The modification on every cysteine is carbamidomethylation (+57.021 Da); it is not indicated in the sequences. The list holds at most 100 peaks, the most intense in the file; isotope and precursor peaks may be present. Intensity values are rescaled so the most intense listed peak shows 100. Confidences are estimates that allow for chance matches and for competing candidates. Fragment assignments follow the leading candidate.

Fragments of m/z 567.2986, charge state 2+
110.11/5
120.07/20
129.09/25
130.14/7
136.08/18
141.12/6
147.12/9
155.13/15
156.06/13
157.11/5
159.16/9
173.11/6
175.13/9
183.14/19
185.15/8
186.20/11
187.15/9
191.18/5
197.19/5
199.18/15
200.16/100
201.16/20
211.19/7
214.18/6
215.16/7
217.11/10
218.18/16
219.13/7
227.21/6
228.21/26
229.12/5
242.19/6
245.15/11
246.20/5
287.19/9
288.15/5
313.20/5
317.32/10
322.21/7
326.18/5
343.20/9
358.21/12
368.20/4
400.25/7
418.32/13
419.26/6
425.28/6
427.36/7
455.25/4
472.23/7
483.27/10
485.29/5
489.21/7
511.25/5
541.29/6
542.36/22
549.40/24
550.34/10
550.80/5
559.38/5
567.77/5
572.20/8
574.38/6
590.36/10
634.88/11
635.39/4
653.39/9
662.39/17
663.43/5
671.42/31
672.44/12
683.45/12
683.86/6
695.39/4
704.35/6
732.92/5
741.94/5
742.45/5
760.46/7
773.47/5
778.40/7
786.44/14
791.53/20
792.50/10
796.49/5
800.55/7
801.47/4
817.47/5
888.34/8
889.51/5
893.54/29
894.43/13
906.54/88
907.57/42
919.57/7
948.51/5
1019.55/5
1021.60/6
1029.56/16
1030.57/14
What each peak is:
147.12,y1
218.18,y2
317.32,y3
418.32,y4
549.40,y5
662.39,y6
791.53,y7
906.54,y8
1019.55,y9
228.21,b2
343.20,b3
472.23,b4
817.47,b7
129.09,y1-H2O
773.47,y7-H2O
211.19,b2-NH3
326.18,b3-NH3
455.25,b4-NH3
200.16,a2
550.34,y5 M+1
663.43,y6 M+1
792.50,y7 M+1
907.57,y8 M+1
Best match: NLDEIMTVAK (firm)
Modified residues: none
Monoisotopic mass: 1132.5798 Da
Share of listed intensity explained: 40%
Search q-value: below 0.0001
Protein: Phosphoglycerate kinase (pgk, A9A1Y3)
Location: 188-197
Protein's organism: Nitrosopumilus maritimus
Precursor neutral mass: 1132.583 Da

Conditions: The sample comes from Nitrosopumilus maritimus SCM1. Experimental condition: strain: SCM1; material: whole cells; medium: trace metal clean medium with 1 mM ammonia. Digestion: trypsin. These spectra were measured on Orbitrap Fusion. Low-resolution MS/MS; allow 0.5 m/z on fragment masses.